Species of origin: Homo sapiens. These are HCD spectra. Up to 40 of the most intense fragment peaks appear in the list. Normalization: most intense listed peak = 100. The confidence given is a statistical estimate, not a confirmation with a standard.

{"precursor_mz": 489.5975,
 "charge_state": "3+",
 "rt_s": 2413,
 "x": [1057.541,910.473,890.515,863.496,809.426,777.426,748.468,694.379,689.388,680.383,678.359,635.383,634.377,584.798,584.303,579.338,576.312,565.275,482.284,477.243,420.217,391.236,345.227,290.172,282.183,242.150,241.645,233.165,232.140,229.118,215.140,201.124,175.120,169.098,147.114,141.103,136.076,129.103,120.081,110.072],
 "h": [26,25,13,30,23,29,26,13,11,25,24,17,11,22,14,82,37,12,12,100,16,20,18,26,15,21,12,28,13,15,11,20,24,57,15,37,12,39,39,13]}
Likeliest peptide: PALQFTETPHLGR
ID confidence: high
Elemental formula: C66H103N19O19
Monoisotopic mass: 1465.7678 Da
Precursor mass error: +2.0 ppm
Cleavages seen: 11 of 12
Observed mass: 1465.771 Da
Stretches of unproven order: P1-A2
Peak identities:
579.338 y5
169.098 b2
120.081 Imm-F
141.103 a2
290.172 y5++
1057.541 y9
910.473 y8
680.383 y6
175.120 y1
809.426 y7
242.150 internal LQ
345.227 y3
282.183 b3
584.303 y10-H2O++
232.140 y2
110.072 Imm-H
482.284 y4
241.645 y4++